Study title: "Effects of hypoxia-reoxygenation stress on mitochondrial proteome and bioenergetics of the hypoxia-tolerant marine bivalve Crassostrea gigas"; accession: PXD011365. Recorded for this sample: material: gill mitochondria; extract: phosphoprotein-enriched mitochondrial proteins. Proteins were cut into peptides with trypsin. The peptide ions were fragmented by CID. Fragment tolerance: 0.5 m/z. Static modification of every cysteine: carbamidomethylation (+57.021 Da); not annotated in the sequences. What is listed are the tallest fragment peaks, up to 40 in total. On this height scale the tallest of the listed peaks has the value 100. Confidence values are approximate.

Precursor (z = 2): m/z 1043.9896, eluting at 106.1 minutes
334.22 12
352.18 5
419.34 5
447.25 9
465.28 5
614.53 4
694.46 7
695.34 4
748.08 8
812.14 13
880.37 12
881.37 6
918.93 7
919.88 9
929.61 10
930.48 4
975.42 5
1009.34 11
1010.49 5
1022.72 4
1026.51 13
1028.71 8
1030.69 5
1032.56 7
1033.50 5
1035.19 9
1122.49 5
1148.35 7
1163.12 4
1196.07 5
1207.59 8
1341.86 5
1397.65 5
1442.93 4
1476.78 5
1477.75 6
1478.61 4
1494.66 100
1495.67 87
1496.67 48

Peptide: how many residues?
Residues: 17.

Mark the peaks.
334.22 b3-H2O; 352.18 b3; 447.25 b4-H2O; 465.28 b4; 694.46 y5; 748.08 y12++; 812.14 y13++; 880.37 y6; 881.37 y6 isotope; 918.93 y15++; 1009.34 y7; 1010.49 y7 isotope; 1035.19 precursor-H2O++; 1122.49 y8; 1207.59 b11; 1397.65 y11; 1476.78 y12-H2O; 1477.75 y12-NH3; 1478.61 y12-NH3 isotope; 1494.66 y12; 1495.67 y12 isotope

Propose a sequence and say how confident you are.
SYTLKPGSMIEWSNCWK
Conf.: 0.99

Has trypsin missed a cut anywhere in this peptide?
There are none.

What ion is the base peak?
At m/z 1494.66 the ion is y12, which denotes the last 12 residues (PGSMIEWSNCWK), charge 1+.